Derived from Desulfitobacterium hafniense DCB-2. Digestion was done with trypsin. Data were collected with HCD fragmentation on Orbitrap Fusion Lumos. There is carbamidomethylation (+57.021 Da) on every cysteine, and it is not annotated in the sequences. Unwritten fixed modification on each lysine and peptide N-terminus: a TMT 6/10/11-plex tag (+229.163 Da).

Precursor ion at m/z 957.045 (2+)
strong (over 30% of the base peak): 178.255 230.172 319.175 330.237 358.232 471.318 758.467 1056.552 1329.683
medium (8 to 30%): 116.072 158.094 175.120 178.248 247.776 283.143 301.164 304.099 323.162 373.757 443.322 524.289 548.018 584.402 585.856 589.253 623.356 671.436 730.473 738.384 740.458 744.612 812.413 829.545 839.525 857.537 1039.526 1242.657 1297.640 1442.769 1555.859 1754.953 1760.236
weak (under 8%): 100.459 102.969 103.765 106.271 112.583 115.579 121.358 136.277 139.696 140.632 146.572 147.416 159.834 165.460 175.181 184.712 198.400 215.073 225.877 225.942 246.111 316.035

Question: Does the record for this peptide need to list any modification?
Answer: No modification to report.

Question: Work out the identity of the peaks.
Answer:
m/z 158.094: y1-NH3
m/z 175.120: y1
m/z 230.172: tag ion
m/z 283.143: internal PGQ
m/z 301.164: y3-H2O
m/z 319.175: y3
m/z 330.237: a1
m/z 358.232: b1
m/z 443.322: a2
m/z 471.318: b2
m/z 524.289: internal PGQIQ
m/z 584.402: b3
m/z 623.356: internal PGQIQV
m/z 671.436: b4
m/z 730.473: a5
m/z 740.458: b5-H2O
m/z 758.467: b5
m/z 829.545: a6
m/z 839.525: b6-H2O
m/z 857.537: b6
m/z 1039.526: y10-NH3
m/z 1056.552: y10
m/z 1242.657: y12
m/z 1329.683: y13
m/z 1442.769: y14
m/z 1555.859: y15

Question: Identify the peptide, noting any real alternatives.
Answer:
1. QLLSSVPGQIQVDGSR, confident

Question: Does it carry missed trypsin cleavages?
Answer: No, none.

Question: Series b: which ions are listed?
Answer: b1, b2, b3, b4, b5 and b6.

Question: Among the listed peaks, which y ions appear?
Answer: y1, y3, y10, y12, y13, y14 and y15.

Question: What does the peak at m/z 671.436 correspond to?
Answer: m/z 671.436 corresponds to b4, i.e. the first 4 residues (QLLS), charge 1+.